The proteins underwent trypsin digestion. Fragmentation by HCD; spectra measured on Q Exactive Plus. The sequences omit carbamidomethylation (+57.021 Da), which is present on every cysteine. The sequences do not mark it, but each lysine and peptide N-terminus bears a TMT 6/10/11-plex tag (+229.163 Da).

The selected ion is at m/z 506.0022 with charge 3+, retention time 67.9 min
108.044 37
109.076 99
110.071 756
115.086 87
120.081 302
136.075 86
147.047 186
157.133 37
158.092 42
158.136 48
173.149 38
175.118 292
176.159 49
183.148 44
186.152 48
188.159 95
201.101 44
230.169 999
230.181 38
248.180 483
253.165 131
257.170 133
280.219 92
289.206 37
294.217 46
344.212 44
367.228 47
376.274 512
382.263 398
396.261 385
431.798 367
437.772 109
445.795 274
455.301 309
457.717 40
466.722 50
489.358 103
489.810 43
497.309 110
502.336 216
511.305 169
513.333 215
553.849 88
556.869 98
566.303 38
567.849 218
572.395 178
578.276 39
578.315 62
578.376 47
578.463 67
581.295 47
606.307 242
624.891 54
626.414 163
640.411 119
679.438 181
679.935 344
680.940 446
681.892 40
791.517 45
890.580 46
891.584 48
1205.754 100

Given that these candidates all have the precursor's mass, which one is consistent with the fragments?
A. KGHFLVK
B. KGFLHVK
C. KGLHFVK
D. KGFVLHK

Answer: D, KGFVLHK. Matched b and y ions: 2 for A, 4 for B, 2 for C and 10 for D.

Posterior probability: 99%
Fragment annotation:
| m/z | ion |
|---|---|
| 376.274 | y1 |
| 513.333 | y2 |
| 257.170 | y2++ |
| 626.414 | y3 |
| 294.217 | b1++ |
| 791.517 | b3 |
| 396.261 | b3++ |
| 890.580 | b4 |
| 445.795 | b4++ |
| 502.336 | b5++ |
| 110.071 | Imm-H |
| 120.081 | Imm-F |
| 230.169 | whole tag |
| 891.584 | b4 iso1 |